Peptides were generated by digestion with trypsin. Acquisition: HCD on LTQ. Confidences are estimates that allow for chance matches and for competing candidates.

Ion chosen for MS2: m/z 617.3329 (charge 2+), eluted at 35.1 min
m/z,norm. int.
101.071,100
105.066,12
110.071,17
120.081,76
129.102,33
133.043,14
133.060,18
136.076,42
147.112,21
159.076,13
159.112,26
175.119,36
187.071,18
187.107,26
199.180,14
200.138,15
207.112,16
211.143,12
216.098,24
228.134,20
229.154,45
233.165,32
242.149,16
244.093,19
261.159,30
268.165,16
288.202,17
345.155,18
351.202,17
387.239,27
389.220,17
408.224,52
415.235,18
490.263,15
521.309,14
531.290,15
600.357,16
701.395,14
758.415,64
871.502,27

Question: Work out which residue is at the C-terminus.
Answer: That is arginine (R).

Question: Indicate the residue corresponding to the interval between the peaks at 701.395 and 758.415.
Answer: Subtraction gives 57.020, which matches the residue mass of glycine (G) (57.021).

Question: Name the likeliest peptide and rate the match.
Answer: FSQLGGLQLDR
Conf.: very strong, 99%

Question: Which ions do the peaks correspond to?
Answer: {"175.119": "y1", "531.290": "y4", "701.395": "y6", "351.202": "y6++", "758.415": "y7", "871.502": "y8", "345.155": "b3-H2O", "207.112": "a2", "228.134": "int LGG", "101.071": "immonium Q", "120.081": "immonium F"}

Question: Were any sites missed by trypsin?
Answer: No missed cleavages.